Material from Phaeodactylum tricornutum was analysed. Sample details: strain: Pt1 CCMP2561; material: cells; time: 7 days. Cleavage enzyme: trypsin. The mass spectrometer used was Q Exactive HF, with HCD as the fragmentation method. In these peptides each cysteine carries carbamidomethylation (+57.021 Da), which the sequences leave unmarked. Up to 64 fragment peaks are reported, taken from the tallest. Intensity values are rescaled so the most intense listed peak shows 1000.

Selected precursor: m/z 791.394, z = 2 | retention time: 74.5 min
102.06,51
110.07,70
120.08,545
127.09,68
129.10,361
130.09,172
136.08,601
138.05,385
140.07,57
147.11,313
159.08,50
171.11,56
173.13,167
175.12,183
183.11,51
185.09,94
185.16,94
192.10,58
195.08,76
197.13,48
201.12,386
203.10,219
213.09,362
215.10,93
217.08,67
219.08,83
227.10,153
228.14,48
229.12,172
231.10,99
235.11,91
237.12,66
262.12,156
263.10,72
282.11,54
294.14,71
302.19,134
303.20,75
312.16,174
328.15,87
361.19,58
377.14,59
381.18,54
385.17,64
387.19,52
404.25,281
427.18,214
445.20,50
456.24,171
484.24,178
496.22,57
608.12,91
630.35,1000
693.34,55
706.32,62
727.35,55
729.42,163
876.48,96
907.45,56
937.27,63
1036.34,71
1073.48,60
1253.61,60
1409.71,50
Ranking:
1. ETVDFNFVPETGVK, high, 99%
Modified residues: none | Molecular formula: C72H108N16O24 | Calculated monoisotopic mass: 1580.7722 Da | Explained intensity: 64% | Bond coverage: 8 of 13 | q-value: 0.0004 | Protein match: ubiquitinyl hydrolase 1 (PTTT1_LOCUS21965, A0A8J9S6J5)
Fragment assignments: a1 (102.06), immonium F (120.08), y1-H2O (129.10), y1-NH3 (130.09), y1 (147.11), int(TG) (159.08), int(TV-CO) (173.13), int(TV-H2O) (183.11), int(VP) (197.13), int(TV) (201.12), a2 (203.10), b2-H2O (213.09), int(VD) (215.10), int(PE) (227.10), b2 (231.10), int(DF-CO) (235.11), int(FN) (262.12), int(DF) (263.10), y3 (303.20), b3-H2O (312.16), int(PET) (328.15), int(NFV) (361.19), int(DFN) (377.14), int(PETG) (385.17), int(ETGV) (387.19), y4 (404.25), b4-H2O (427.18), b4 (445.20), int(PETGV) (484.24), y6 (630.35), y7 (729.42), y8 (876.48)